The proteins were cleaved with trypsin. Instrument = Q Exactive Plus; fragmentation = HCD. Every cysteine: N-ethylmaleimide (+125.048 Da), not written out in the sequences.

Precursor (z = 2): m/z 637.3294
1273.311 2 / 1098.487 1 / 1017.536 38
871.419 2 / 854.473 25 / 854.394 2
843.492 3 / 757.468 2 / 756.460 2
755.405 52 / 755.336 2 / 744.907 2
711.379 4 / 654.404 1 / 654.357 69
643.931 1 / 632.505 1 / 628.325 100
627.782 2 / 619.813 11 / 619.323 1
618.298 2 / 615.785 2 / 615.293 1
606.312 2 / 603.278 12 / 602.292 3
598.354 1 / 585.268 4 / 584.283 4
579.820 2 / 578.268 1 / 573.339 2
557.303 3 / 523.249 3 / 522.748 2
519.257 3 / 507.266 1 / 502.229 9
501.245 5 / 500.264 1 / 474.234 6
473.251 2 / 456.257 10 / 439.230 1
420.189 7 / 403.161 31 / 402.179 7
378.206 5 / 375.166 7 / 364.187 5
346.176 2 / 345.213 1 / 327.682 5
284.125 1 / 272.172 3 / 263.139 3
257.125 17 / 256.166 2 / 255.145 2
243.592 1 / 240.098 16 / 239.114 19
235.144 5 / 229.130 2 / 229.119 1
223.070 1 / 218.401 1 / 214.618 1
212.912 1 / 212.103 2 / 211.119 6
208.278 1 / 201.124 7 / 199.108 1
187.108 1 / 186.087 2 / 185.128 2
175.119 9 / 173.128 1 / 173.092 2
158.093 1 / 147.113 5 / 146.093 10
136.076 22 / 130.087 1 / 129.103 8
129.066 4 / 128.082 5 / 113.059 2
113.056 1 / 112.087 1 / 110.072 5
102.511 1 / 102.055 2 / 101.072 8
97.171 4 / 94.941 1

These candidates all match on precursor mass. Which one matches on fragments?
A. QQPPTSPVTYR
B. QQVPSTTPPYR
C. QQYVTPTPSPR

C
A count of matched b and y ions gives 4 for A, 3 for B and 13 for C.

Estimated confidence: near certain
Interpreted peaks:
y1	175.119
y2	272.172
y4	456.257
y5	557.303
y6	654.357
y6++	327.682
y7	755.405
y7++	378.206
y8	854.473
y9	1017.536
b2	257.125
b3	420.189
b4	519.257
y1-NH3	158.093
y2-NH3	255.145
y4-NH3	439.230
y9-H2O++	500.264
b2-H2O	239.114
b2-NH3	240.098
b3-H2O	402.179
b3-NH3	403.161
b4-H2O	501.245
b4-NH3	502.229
b5-H2O	602.292
b5-NH3	603.278
a1	101.072
a2	229.130
prec-H2O++	628.325
internal VT-CO	173.128
internal TP	199.108
internal VT	201.124
internal YV-CO	235.144
internal YV	263.139
internal YVT-H2O	346.176
internal YVT	364.187
immonium R-NH3	112.087
immonium Y	136.076